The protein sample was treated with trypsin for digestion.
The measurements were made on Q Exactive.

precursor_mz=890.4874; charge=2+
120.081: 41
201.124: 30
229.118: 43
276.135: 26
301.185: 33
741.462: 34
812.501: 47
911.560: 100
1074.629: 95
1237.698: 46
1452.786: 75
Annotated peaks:
  741.462 y6
  812.501 y7 +A
  911.560 y8 +V
  1074.629 y9 +Y
  1237.698 y10 +Y
  1452.786 y13 +GSA
  229.118 b2 +DL
  201.124 a2
Assignment: DLVGSAYYVAPEVLKR
Chance of being right: 90%
PTMs: none; Error: +2.0 ppm; Intensity explained: 82%; Bond coverage: 7 of 15; Measured neutral mass: 1778.960 Da; Order not fixed by the main ion series: D1-L2, G4-A6, P11-R16